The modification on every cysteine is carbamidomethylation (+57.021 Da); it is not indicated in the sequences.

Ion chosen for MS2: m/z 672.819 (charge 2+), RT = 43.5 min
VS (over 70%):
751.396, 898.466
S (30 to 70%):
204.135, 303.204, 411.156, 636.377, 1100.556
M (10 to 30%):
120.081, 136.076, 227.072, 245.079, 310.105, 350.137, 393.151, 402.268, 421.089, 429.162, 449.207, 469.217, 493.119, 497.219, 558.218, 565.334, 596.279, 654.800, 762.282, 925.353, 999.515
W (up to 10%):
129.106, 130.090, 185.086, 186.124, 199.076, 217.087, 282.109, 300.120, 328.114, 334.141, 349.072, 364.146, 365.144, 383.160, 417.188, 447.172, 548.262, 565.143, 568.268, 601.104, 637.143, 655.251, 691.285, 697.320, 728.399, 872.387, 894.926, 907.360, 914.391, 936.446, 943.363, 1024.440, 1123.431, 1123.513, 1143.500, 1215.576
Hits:
* EDTTFDAYVVGK: near certain
PTMs: none
Formula: C60H89N13O22
Theoretical neutral mass: 1343.6245 Da
Matched intensity: 61%
Backbone bonds with an ion: 10 of 11
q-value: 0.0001
Order not fixed by the main ion series: G11-K12
Annotated peaks: 898.466 y8+, 751.396 y7+, 303.204 y3+, 636.377 y6+, 204.135 y2+, 1100.556 y10+, 429.162 b4-H2O+, 999.515 y9+, 402.268 y4+, 350.137 int DAY, 762.282 b7-H2O+, 245.079 b2+, 136.076 imm(Y), 565.334 y5+, 120.081 imm(F), 925.353 b8-H2O+, 186.124 y2-H2O+, 334.141 int FDA, 328.114 b3-H2O+, 447.172 b4+, 1024.440 b9-H2O+, 1215.576 y11+, 1123.513 b10-H2O+, 943.363 b8+

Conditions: Experimental condition: organism: Hordeum vulgare; strain: Golden Promise; material: embryo; extract: phosphopeptide enrichment (HAMMOC, titania). The digestion used trypsin. Which instrument? TripleTOF 5600.